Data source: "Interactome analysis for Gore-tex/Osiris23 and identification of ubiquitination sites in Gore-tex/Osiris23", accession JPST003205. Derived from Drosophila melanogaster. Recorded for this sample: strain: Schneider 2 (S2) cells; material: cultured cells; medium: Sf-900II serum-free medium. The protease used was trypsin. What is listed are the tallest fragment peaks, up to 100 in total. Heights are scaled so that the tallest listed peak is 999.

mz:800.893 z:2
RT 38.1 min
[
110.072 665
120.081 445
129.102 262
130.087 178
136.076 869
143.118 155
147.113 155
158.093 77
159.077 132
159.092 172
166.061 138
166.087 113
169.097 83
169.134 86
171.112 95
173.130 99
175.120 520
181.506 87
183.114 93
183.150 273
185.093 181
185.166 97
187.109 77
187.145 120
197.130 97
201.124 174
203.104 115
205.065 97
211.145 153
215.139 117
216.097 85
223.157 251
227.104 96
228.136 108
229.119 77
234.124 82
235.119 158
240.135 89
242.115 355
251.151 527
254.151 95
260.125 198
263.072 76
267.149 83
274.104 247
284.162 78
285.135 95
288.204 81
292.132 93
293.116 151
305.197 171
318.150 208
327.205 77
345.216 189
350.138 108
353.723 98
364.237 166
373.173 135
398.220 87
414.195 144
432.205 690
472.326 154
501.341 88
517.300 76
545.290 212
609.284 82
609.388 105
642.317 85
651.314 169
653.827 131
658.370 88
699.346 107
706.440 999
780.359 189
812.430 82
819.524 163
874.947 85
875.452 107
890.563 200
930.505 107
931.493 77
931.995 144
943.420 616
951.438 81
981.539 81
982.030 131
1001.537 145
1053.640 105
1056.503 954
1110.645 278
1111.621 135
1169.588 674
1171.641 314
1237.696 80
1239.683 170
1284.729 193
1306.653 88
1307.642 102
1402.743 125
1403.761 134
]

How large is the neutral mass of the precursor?
Subtract 1.00728 from the m/z and multiply the result by 2: 1599.771 Da.

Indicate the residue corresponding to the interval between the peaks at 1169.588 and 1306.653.
The gap amounts to 137.065; the matching residue is histidine (H) at residue mass 137.059.

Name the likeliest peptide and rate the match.
FFHLIYEEEFAR, near certain

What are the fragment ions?
* 110.072 = imm(H)
* 120.081 = imm(F)
* 136.076 = imm(Y)
* 158.093 = y1-NH3
* 175.120 = y1
* 267.149 = a2
* 364.237 = int HLI
* 398.220 = int FHL
* 414.195 = b3-H2O
* 432.205 = b3
* 545.290 = b4
* 651.314 = y5
* 653.827 = y10^2+
* 658.370 = b5
* 780.359 = y6
* 943.420 = y7
* 1056.503 = y8
* 1169.588 = y9
* 1306.653 = y10

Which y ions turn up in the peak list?
y1, y5, y6, y7, y8, y9 and y10.